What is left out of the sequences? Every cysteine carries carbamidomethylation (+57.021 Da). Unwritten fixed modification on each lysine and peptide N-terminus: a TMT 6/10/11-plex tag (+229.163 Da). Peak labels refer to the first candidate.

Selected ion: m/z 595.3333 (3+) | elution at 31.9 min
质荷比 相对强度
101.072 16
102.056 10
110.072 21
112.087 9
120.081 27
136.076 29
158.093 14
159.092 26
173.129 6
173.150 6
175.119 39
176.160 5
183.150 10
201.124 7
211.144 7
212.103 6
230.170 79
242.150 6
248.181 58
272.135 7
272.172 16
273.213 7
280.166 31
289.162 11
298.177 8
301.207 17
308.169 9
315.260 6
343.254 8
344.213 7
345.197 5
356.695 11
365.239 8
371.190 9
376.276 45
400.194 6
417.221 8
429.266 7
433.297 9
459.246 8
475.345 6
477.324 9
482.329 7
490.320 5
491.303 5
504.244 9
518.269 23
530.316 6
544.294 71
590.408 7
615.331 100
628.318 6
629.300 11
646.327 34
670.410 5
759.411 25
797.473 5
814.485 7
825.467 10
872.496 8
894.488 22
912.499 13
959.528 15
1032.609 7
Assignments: 615.331 is b4, 230.170 is intact tag, 544.294 is b3, 175.119 is y1, 646.327 is y6, 280.166 is PLS-H2O internal, 759.411 is y7, 518.269 is y5, 894.488 is b7-H2O, 301.207 is b1, 101.072 is imm Q, 959.528 is y9, 158.093 is y1-NH3, 912.499 is b7, 629.300 is y6-NH3, 289.162 is y3, 183.150 is PL-CO internal, 825.467 is b6, 112.087 is imm R-NH3, 872.496 is y8, 417.221 is y4, 298.177 is PLS internal, 429.266 is b2, 272.135 is y3-NH3, 211.144 is PL internal, 273.213 is a1, 201.124 is LS internal, 173.129 is LS-CO internal, 400.194 is y4-NH3, 242.150 is LQ internal, 628.318 is y6-H2O, 797.473 is a6
ID: AQDAPLSLLQTQGGR
Confidence: 0.99
Precursor mass error: -0.6 ppm
Explained intensity: 61%
Bond coverage: 12 of 14
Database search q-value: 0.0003
Protein: Nestin (NES, P48681)
Location: 407-421
Species: Homo sapiens
Precursor neutral mass: 1782.978 Da
Residues whose order the peaks leave open: P5-L6

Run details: Organism(s): Homo sapiens. Protein digestion was performed with trypsin. Fragmentation | HCD.